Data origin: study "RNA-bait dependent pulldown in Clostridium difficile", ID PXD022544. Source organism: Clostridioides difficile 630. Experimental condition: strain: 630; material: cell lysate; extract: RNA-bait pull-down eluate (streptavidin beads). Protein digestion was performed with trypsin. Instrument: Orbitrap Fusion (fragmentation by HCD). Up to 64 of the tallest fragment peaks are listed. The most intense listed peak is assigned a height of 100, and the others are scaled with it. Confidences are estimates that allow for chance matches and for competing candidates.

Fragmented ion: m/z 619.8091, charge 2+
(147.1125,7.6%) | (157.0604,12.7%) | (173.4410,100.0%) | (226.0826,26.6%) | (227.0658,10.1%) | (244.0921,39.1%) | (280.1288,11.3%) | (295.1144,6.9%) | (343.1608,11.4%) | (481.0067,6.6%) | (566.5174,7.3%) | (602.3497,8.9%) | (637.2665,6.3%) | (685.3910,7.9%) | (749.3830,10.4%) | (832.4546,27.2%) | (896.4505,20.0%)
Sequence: [Acetyl]-SNVFM[Oxidation]DNILK [85%]
Elemental formula: C54H87N13O18S
Mass error: +1.9 ppm
Matched intensity: 55%
Bond coverage: 5 of 9
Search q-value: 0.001
Protein: Beta-lactamase-like protein (CD630_03440, Q18D83)
Measured neutral mass: 1237.604 Da
Ion assignments: 147.11: y1; 602.35: y5; 749.38: y6; 896.45: y7; 244.09: b2; 343.16: b3; 637.27: b5; 685.39: y6-CH4SO; 832.45: y7-CH4SO; 226.08: b2-H2O; 227.07: b2-NH3